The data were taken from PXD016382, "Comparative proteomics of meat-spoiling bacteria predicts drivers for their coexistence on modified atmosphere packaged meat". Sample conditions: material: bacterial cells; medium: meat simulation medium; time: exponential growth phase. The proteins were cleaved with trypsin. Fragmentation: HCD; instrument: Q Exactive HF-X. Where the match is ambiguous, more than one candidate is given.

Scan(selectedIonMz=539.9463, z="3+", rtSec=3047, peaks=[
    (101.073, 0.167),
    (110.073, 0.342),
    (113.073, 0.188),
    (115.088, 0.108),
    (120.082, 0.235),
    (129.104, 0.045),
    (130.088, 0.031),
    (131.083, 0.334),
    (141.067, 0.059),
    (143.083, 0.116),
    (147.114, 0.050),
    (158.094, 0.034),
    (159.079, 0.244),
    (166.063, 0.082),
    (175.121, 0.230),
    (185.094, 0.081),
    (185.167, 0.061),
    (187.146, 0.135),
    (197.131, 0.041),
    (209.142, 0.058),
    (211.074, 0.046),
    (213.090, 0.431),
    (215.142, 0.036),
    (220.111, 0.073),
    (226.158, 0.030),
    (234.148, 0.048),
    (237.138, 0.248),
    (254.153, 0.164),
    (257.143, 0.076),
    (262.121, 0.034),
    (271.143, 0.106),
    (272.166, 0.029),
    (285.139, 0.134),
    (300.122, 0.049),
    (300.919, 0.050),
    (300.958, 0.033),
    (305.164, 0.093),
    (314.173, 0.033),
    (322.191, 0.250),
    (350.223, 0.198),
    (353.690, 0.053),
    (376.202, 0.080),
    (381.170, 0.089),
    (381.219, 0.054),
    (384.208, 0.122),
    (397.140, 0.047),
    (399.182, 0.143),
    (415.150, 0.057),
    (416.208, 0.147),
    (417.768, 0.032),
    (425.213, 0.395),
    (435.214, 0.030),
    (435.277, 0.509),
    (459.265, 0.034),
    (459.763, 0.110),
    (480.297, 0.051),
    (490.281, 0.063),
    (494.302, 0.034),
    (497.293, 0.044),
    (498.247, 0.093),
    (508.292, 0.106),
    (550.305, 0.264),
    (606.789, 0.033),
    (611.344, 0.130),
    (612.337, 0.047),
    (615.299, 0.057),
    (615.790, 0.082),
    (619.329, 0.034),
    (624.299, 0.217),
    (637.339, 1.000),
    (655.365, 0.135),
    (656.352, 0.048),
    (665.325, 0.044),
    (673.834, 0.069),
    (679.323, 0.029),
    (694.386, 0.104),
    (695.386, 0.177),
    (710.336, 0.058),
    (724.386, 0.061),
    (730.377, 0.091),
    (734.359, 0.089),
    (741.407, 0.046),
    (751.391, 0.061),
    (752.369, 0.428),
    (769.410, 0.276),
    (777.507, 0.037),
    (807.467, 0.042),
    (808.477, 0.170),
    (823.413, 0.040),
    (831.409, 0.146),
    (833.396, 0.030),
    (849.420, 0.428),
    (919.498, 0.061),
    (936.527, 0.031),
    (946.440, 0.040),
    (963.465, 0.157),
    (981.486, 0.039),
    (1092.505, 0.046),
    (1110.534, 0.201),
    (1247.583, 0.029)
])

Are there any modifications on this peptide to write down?
No.

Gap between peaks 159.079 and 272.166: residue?
Taking the difference yields 113.087, in agreement with leucine or isoleucine (L/I), residue mass 113.084.

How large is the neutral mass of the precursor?
It comes to 1616.817 Da, via (m/z − 1.00728) × 3.

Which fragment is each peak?
y5 637.339 | y3 435.277 | int. PD 213.090 | y7 849.420 | y6 752.369 | y7²⁺ 425.213 | immonium H 110.073 | a2 131.083 | b7 769.410 | y4 550.305 | y2 322.191 | int. VH 237.138 | b2 159.079 | immonium F 120.082 | y1 175.121 | y10²⁺ 624.299 | y9 1110.534 | int. IVH 350.223 | b3-H2O 254.153 | y8 963.465 | y7-H2O²⁺ 416.208 | y7-H2O 831.409 | int. HFN 399.182 | int. TI-CO 187.146 | b6 655.365 | int. HF 285.139 | int. VHF 384.208 | b5 508.292 | y2-NH3 305.164 | y12²⁺ 730.377 | y6-H2O 734.359 | y10-NH3²⁺ 615.790 | int. PD-CO 185.094 | b7-H2O²⁺ 376.202 | int. HF-CO 257.143 | y11²⁺ 673.834 | b5-H2O 490.281 | b7-H2O 751.391 | b2-H2O 141.067 | int. VH-CO 209.142 | int. PDSD 415.150 | y10-H2O²⁺ 615.299 | a5 480.297 | int. PDS 300.122 | int. IVHF 497.293 | y11-NH3²⁺ 665.325 | int. TI-H2O 197.131 | y8-NH3 946.440 | b9 981.486 | int. TI 215.142 | y5-H2O 619.329 | int. FN 262.121 | y1-NH3 158.094 | y10 1247.583 | b3 272.166

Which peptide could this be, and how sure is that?
GTIVHFNPDSDIFR (0.99)
Further peaks fit a co-eluting peptide: AAQLAEIFSK [z=2] - b2 143.083 | y1 147.114 | y2 234.148 | b3 271.143 | y3 381.219 | y4 494.302 | y6 694.386 | y7 807.467